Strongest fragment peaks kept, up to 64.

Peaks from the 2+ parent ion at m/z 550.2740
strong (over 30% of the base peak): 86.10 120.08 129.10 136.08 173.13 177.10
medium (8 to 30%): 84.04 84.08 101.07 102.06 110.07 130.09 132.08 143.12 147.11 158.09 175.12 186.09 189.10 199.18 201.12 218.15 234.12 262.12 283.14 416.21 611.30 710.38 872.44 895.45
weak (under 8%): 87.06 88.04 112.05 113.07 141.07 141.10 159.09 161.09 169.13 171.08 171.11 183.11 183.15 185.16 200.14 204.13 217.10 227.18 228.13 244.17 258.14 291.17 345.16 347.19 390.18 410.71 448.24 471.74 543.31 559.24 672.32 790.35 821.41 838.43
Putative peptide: (cam)-FGQVYTEAK [85%] / none of these [15%]
Mods: carbamidomethylation on the N-terminus; Monoisotopic mass: 1098.5346 Da; Precursor mass error: -1.0 ppm; Explained intensity: 56%; From protein: Dolichyl-diphosphooligosaccharide--protein glycosyltransferase subunit STT3A (Stt3a, P46978); Position in protein: 647-655; Neutral mass: 1098.533 Da; Order not shown by the fragments: none
Fragment annotation: 177.10 [a_1+]; 120.08 [immonium F]; 136.08 [immonium Y]; 129.10 [y_1-H2O+]; 84.08 [immonium K-NH3]; 895.45 [y_8+]; 147.11 [y_1+]; 101.07 [immonium Q]; 611.30 [y_5+]; 218.15 [y_2+]; 84.04 [immonium E-H2O]; 130.09 [y_1-NH3+]; 262.12 [b_2+]; 158.09 [int. GQ-CO]; 710.38 [y_6+]; 201.12 [y_2-NH3+]; 234.12 [a_2+]; 186.09 [int. GQ]; 102.06 [immonium E]; 390.18 [b_3+]; 448.24 [y_4+]; 200.14 [y_2-H2O+]; 838.43 [y_7+]; 821.41 [y_7-NH3+]; 410.71 [y_7-H2O++]; 228.13 [int. QV]; 347.19 [y_3+]; 159.09 [int. GQ-CO isotope]

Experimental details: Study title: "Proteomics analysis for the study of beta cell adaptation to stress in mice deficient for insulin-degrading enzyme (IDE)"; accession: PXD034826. Organism(s): Mus musculus. Conditions of this sample: strain: NOD; material: pancreatic islets. Cleaved with trypsin. Instrument = timsTOF. The peak lists were processed by MaxQuant, which moves fragments of known charge to their 1+ m/z.